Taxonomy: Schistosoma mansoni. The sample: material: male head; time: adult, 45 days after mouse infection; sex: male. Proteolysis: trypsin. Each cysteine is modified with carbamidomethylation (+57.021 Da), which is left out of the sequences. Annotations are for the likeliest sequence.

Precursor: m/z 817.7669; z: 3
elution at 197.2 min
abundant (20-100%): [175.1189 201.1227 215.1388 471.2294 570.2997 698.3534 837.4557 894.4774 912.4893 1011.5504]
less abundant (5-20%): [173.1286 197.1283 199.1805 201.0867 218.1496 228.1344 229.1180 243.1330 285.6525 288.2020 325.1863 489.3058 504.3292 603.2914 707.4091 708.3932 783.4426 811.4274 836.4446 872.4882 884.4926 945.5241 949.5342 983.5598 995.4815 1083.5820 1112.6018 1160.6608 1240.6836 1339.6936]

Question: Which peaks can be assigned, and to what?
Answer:
y2	218.1496
y5	489.3058
y7	707.4091
y8	836.4446
y9	949.5342
y10	1112.6018
b5	471.2294
b6	570.2997
b6^2	285.6525
b7	698.3534
b9	912.4893
b10	1011.5504
b13	1339.6936
y2-NH3	201.1227
b9-H2O	894.4774
a9	884.4926
a10	983.5598
internal-LT-H2O	197.1283
internal-AE	201.0867
internal-LT	215.1388
internal-VQ	228.1344
internal-IE	243.1330

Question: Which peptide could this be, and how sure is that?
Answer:
#1 RGADAVQLTVAEQYIEAFSALAK	99%

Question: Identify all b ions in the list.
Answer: b5, b6, b7, b9, b10 and b13.

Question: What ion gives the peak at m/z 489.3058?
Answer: Ion: y5. m/z: 489.3058. Corresponds to the last 5 residues (SALAK), charge 1+.

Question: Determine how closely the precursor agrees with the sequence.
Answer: Computed m/z 817.7675, giving -0.7 ppm error.